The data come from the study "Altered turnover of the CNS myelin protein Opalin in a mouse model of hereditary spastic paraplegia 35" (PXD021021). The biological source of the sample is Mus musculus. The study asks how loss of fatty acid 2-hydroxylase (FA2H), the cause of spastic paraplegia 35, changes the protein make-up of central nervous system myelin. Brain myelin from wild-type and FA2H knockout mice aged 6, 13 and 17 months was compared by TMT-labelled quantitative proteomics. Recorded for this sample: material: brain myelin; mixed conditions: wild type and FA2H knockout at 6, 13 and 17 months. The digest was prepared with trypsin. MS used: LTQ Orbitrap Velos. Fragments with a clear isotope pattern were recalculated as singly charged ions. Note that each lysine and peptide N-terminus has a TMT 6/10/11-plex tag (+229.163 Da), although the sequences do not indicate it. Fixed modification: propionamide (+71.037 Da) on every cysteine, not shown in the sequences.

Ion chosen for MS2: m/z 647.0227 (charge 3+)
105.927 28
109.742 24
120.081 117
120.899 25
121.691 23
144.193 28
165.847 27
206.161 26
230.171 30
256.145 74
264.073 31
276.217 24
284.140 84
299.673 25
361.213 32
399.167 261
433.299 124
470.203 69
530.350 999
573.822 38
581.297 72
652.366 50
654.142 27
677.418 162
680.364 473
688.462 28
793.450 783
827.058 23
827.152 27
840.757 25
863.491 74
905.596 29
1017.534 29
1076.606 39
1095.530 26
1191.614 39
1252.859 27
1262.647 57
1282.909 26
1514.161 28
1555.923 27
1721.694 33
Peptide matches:
1) MYGVLPWN(deam)AFPGK (99%)
Molecular formula: C88[13C]8H141N17[15N]2O21S
Theoretical neutral mass: 1938.0479 Da
Error: -0.9 ppm
Protein match: Myelin proteolipid protein (Plp1, P60202)
Precursor neutral mass: 1938.046 Da
Marked peaks: 120.081 imm F; 230.171 tag ion; 256.145 internal-PW-CO; 284.140 internal-PW; 361.213 b1; 399.167 internal-PWN(deam); 433.299 y2; 470.203 internal-PWN(deam)A; 530.350 y3; 581.297 b3; 677.418 y4; 680.364 b4; 793.450 b5; 863.491 y6; 1191.614 b8; 1262.647 b9